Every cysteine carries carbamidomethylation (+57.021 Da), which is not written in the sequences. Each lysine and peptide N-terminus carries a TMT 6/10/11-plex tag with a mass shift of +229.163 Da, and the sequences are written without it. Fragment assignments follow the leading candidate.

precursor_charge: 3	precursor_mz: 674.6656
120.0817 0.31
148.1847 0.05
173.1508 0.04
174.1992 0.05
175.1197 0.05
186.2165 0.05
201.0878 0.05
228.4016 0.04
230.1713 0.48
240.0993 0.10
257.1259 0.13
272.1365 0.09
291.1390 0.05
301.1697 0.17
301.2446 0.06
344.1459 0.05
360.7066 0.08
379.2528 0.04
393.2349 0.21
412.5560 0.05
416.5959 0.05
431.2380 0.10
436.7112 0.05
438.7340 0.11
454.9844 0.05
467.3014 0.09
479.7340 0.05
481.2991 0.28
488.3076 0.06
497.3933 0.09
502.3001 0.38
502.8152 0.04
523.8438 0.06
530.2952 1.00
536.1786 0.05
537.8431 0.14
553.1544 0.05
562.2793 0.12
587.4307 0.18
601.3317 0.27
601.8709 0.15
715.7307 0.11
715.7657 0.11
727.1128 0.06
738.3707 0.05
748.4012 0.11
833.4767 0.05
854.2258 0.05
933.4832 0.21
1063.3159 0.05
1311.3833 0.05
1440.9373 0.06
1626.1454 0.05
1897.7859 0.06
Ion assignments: 175.1197 = y1 +R | 431.2380 = y4 +AAN | 562.2793 = y5 +M | 393.2349 = b1 +Y | 530.2952 = b2 +H | 601.3317 = b3 +A | 301.1697 = b3(2+) | 748.4012 = b4 +F | 438.7340 = b5(2+) +Q | 933.4832 = b6 +G | 272.1365 = y2-NH3 | 436.7112 = y8-H2O(2+) | 502.3001 = a2 | 201.0878 = int(AE) | 257.1259 = int(QQ) | 120.0817 = immonium F | 230.1713 = whole tag
Putative IDs: {"YHAFQGAQQAEMAANR": 0.99}
Modifications: only the fixed ones
Elemental formula: C84[13C]4H133N26[15N]O26S
Matched intensity: 59%
Cleavages seen: 9 of 15
Neutral mass: 2020.975 Da
Cleavage: one end was not made by the enzyme
Stretches of unproven order: A7-E11, A13-N15

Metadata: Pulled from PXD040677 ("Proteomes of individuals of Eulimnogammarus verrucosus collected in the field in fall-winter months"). Seasonal, sex-specific whole-body proteome dynamics of the winter-reproducing Lake Baikal amphipod Eulimnogammarus verrucosus were studied in field-collected adults sampled in September, November, December, January and June. Animals were multiplexed with TMT 10-plex labelling. Conditions of this sample: organism: Eulimnogammarus verrucosus; material: whole body; setting: lake littoral, field collected. Protease used: trypsin. Note that the instrument was Q Exactive HF. Fragments with a clear isotope pattern were recalculated as singly charged ions.